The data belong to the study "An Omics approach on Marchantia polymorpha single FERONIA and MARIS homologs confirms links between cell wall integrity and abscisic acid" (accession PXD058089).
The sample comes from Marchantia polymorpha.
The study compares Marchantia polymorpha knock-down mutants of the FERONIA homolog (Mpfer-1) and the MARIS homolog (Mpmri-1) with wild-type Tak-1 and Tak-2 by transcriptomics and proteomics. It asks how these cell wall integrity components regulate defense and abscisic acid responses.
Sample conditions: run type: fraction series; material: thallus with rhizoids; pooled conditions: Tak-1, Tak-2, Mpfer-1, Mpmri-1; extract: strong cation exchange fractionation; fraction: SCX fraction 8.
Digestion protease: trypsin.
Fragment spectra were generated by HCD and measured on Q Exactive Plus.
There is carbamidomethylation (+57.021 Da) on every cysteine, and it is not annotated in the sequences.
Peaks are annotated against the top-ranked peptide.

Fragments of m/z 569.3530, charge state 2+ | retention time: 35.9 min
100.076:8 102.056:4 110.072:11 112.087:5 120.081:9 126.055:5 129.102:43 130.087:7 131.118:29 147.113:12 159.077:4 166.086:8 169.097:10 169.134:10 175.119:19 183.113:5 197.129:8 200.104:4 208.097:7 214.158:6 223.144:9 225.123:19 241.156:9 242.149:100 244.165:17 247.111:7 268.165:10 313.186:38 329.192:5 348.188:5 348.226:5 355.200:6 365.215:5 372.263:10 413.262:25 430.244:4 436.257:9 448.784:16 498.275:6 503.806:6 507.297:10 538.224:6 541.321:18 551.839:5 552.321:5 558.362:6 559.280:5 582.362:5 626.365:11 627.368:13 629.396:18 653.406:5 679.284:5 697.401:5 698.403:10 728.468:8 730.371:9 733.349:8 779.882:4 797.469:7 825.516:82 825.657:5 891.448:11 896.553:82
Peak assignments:
mz,ion
147.113,y1 +K
244.165,y2 +P
372.263,y3 +K
558.362,y5 +SV
629.396,y6 +A
728.468,y7 +V
825.516,y8 +P
413.262,y8^2+
896.553,y9 +A
448.784,y9^2+
242.149,b2 +LQ
313.186,b3 +A
129.102,y1-H2O
130.087,y1-NH3
503.806,y10-H2O^2+
225.123,b2-NH3
159.077,int. AS
169.097,int. AP
169.134,int. PV-CO
197.129,int. PV
200.104,int. QA
268.165,int. APV
355.200,int. PVAS
582.362,int. PVASVK
Peptide matches:
#1 LQAPVASVKPK (prob. 0.99)
PTMs: none; Chemical formula: C52H92N14O14; Theoretical neutral mass: 1136.6917 Da; Intensity explained: 63%; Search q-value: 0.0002; Observed mass: 1136.691 Da